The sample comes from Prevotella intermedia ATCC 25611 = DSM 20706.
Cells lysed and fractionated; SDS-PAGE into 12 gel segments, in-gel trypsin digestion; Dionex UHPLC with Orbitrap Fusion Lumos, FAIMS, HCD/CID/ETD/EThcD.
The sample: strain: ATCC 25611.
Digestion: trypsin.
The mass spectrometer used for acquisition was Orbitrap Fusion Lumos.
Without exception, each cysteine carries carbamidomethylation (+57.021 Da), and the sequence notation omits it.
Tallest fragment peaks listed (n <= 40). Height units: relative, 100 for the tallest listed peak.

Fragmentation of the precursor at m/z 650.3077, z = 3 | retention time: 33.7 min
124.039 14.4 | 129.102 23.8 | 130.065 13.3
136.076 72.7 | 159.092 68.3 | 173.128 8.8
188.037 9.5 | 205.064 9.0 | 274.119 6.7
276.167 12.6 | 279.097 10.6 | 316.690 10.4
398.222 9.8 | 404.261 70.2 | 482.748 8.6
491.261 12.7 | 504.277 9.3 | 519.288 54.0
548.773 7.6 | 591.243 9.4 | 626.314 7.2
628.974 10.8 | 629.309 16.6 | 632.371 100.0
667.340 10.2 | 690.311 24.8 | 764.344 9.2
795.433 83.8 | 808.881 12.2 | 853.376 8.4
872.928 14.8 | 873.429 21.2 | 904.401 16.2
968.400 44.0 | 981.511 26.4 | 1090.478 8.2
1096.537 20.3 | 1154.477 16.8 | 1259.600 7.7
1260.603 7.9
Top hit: GM(ox)KEEVYDWYLDTRK
How sure: 99%
Other possibilities: none close
PTMs: oxidation on M2
Chemical formula: C87H129N21O28S
Calculated mass: 1947.9037 Da
Precursor error: -1.2 ppm
Matched intensity: 90%
Bond coverage: 10 of 14
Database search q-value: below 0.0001
From protein: Asparagine--tRNA ligase (asnS, A0A2M8TUD0)
Protein positions: 492-506
Taxon: Prevotella intermedia
Stretches of unproven order: G1-M2, T13-K15
Peak assignments: 404.261 [y3 +TRK], 519.288 [y4 +D], 632.371 [y5 +L], 316.690 [y5²⁺], 795.433 [y6 +Y], 398.222 [y6²⁺], 981.511 [y7 +W], 491.261 [y7²⁺], 1096.537 [y8 +D], 548.773 [y8²⁺], 1259.600 [y9 +Y], 808.881 [y12²⁺ +EEV], 872.928 [y13²⁺ +K], 205.064 [b2 +GM(ox)], 591.243 [b5 +KEE], 690.311 [b6 +V], 853.376 [b7 +Y], 968.400 [b8 +D], 1154.477 [b9 +W], 129.102 [y1-H2O], 482.748 [y7-NH3²⁺], 626.314 [b6-CH4SO], 904.401 [b8-CH4SO], 1090.478 [b9-CH4SO], 628.974 [prec-CH4SO³⁺], 279.097 [internal YD], 136.076 [immonium Y], 159.092 [immonium W], 629.309 [prec-CH4SO³⁺+i], 873.429 [y13²⁺+i], 1260.603 [y9+i]